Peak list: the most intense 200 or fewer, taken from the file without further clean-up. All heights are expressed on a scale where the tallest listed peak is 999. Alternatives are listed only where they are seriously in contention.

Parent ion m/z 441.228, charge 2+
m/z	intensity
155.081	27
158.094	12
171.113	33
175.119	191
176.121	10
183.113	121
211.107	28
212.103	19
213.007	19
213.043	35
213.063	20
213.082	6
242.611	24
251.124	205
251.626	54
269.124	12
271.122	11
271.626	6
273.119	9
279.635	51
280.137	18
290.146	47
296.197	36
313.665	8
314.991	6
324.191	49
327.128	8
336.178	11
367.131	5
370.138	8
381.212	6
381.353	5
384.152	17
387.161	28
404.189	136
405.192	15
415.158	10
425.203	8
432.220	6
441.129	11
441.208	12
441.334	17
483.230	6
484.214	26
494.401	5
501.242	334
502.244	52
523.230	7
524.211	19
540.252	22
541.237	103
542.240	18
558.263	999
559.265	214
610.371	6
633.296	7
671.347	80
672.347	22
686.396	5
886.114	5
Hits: {"[-17.0265]-QVIGPNDR": "firm"}
Modified residues: cyclisation to pyroglutamate on the N-terminus
Calculated mass: 880.4403 Da
Explained intensity: 93%
Bond coverage: 6 of 7
Protein match: threonine synthase (CHLRE_10g451900v5, A8HZZ1)
Location: 436-443
Precursor neutral mass: 880.441 Da
Order not shown by the fragments: Q1-V2
Fragment ions: 155.081 [internal-GP]; 158.094 [y1-NH3]; 171.113 [internal-IG]; 175.119 [y1]; 176.121 [y1 M+1]; 183.113 [a2]; 211.107 [b2]; 212.103 [internal-PN]; 242.611 [y4-NH3++]; 251.124 [y4++]; 251.626 [y4++ M+1]; 269.124 [internal-GPN]; 271.122 [y5-NH3++]; 271.626 [y5-NH3++ M+1]; 273.119 [y2-NH3]; 279.635 [y5++]; 280.137 [y5++ M+1]; 290.146 [y2]; 296.197 [a3]; 324.191 [b3]; 327.128 [internal-PND]; 336.178 [y6++]; 381.212 [b4]; 384.152 [internal-GPND]; 387.161 [y3-NH3]; 404.189 [y3]; 405.192 [y3 M+1]; 432.220 [parent-H2O++]; 483.230 [y4-H2O]; 484.214 [y4-NH3]; 501.242 [y4]; 502.244 [y4 M+1]; 540.252 [y5-H2O]; 541.237 [y5-NH3]; 542.240 [y5-NH3 M+1]; 558.263 [y5]; 559.265 [y5 M+1]; 671.347 [y6]; 672.347 [y6 M+1]

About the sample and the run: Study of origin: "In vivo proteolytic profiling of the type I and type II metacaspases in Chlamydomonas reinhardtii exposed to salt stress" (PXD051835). Organism(s): Chlamydomonas reinhardtii. Cell lysis, protein N-termini and lysines butyrylated with light (wild type) or heavy 13C4 (mutant) NHS-butyrate, 1:1 mixing, ArgC-like trypsin digestion, SCX N-terminal peptide enrichment, methionine oxidation; nanoLC C18, Q Exactive HF DDA top-8. Experimental condition: material: cells; extract: N-terminal peptides enriched by strong cation exchange; mix: wild type (light label) and metacaspase mutant (heavy label). The proteins underwent trypsin digestion. The instrument was Q Exactive HF, and the fragmentation method was HCD.